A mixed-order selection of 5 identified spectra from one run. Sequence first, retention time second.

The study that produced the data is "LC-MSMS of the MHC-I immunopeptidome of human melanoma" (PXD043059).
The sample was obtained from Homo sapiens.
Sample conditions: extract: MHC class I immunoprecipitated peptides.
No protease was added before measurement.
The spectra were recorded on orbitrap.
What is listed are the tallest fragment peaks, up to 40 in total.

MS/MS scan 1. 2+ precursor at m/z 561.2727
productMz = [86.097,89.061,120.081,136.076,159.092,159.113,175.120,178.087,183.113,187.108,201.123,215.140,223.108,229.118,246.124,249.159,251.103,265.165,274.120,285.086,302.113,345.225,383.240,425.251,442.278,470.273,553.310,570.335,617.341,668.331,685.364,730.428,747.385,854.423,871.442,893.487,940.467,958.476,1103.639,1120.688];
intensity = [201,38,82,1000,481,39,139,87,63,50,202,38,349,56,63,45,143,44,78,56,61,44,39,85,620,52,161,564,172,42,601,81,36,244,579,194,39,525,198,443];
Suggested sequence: YSWDQPGLR
Probability: 99%
Interpreted peaks:
y1+ 175.120
y3+ 345.225
y4+ 442.278
y5+ 570.335
y6+ 685.364
y7+ 871.442
y8+ 958.476
b2+ 251.103
y4-NH3+ 425.251
y5-NH3+ 553.310
y6-NH3+ 668.331
y7-NH3+ 854.423
y8-H2O+ 940.467
a2+ 223.108
internal SW-CO 246.124
internal SW 274.120
internal WD 302.113
imm L/I 86.097
imm Y 136.076
imm W 159.092
Retention time: 57.5 min

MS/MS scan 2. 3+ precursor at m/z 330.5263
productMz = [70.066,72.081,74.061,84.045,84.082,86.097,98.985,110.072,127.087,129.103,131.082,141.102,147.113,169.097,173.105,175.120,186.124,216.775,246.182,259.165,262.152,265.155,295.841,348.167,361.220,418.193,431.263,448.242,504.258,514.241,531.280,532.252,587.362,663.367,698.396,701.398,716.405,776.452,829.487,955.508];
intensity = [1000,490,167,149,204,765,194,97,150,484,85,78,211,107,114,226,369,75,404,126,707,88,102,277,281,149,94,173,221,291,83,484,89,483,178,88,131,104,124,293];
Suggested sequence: NVISKSDVK
Probability: 98%
Interpreted peaks:
y1+ 147.113
y1++ 74.061
y2+ 246.182
y4+ 448.242
y6+ 663.367
y7+ 776.452
y1-H2O+ 129.103
a2+ 186.124
internal SKSD 418.193
imm V 72.081
imm K-NH3 84.082
imm L/I 86.097
Retention time: 22.8 min

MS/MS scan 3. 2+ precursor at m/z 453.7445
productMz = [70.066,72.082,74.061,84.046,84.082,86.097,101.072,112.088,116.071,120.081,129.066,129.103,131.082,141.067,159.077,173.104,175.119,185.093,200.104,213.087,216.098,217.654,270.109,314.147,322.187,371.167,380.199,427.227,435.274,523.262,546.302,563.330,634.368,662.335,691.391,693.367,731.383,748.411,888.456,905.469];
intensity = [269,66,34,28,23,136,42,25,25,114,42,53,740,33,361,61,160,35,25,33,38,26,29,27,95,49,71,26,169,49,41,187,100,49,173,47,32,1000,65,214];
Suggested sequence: SAGGAQIFR
Probability: 99%
Interpreted peaks:
y1+ 175.119
y2+ 322.187
y3+ 435.274
y4+ 563.330
y5+ 634.368
y6+ 691.391
y7+ 748.411
b2+ 159.077
b3+ 216.098
y4-NH3+ 546.302
y7-NH3+ 731.383
b2-H2O+ 141.067
a2+ 131.082
internal AG 129.066
internal AQ 200.104
internal GGAQ 314.147
imm Q-NH3 84.046
imm L/I 86.097
imm Q 101.072
imm R-NH3 112.088
imm F 120.081
Retention time: 43.1 min

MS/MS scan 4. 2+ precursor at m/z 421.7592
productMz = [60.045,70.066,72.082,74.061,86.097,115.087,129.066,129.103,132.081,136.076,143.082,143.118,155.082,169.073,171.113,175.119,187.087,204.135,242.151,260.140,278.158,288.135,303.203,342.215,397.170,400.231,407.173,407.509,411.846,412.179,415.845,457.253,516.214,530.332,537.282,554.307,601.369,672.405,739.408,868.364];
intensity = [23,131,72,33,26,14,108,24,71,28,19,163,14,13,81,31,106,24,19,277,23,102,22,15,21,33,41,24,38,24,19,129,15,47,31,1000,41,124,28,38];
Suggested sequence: AVAAGGLVGK
Probability: 99%
Interpreted peaks:
y2+ 204.135
y3+ 303.203
y6+ 530.332
y7+ 601.369
y8+ 672.405
b2+ 171.113
b3+ 242.151
y1-H2O+ 129.103
a2+ 143.118
imm V 72.082
imm L/I 86.097
Retention time: 39.0 min

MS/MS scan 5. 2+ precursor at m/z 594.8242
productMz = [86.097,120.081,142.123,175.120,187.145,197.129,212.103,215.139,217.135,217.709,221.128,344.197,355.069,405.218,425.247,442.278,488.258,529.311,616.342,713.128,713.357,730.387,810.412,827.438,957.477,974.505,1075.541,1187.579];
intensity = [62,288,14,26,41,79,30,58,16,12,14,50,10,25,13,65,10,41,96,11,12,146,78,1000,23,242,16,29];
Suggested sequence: LTFPNSSPGLR
Probability: 99%
Interpreted peaks:
y1+ 175.120
y4+ 442.278
y5+ 529.311
y6+ 616.342
y7+ 730.387
y8+ 827.438
y9+ 974.505
b2+ 215.139
y4-NH3+ 425.247
y7-NH3+ 713.357
y8-NH3+ 810.412
y8-H2O++ 405.218
y9-NH3+ 957.477
b2-H2O+ 197.129
b3-H2O+ 344.197
a2+ 187.145
internal PN 212.103
imm L/I 86.097
imm F 120.081
Retention time: 60.8 min